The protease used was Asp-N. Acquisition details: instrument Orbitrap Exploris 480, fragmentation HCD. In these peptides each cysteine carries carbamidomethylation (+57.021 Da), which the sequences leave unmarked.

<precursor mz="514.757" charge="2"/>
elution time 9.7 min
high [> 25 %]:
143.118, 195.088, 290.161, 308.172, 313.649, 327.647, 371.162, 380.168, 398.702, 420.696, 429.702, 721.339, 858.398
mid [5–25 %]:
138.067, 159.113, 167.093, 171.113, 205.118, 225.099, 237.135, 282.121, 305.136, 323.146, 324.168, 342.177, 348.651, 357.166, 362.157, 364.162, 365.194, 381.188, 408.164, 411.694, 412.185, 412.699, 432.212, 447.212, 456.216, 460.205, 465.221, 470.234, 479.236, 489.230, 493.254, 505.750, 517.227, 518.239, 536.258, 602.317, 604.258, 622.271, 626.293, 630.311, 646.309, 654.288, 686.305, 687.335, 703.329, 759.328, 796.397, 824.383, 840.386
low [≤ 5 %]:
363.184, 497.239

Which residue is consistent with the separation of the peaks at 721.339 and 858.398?
The two peaks differ by 137.059; this matches histidine (H), residue mass 137.059.

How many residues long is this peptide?
Residue count: 10.

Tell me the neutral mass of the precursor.
That works out to 1027.499 Da: (m/z − 1.00728) × 2.

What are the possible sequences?
AVHGQHGHSV (confidence 99%)

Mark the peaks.
143.12 → a2
167.09 → int. HG-28
171.11 → b2
195.09 → int. HG
205.12 → y2
225.10 → int. HS
237.14 → int. VH
282.12 → int. GHS
290.16 → b3-18
308.17 → b3
323.15 → int. HGQ
324.17 → y3-18
342.18 → y3
365.19 → b4
380.17 → int. GQHG
381.19 → y4-18
412.70 → b8^2+
420.70 → y8-18^2+
429.70 → y8^2+
447.21 → b9-18^2+
456.22 → b9^2+
460.21 → int. HGQH
470.23 → y9-18^2+
479.24 → y9^2+
493.25 → b5
505.75 → p-18^2+
536.26 → y5
602.32 → a6
630.31 → b6
646.31 → y6-18
687.34 → b7
703.33 → y7-18
721.34 → y7
840.39 → y8-18
858.40 → y8

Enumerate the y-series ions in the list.
y2, y3, y5, y7, y8 and y9.

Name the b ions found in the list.
b2, b3, b4, b5, b6, b7, b8 and b9.

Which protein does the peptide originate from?
Reticulocalbin-3 (LOC113501104, A0A7E5WB83), residues 23 to 32.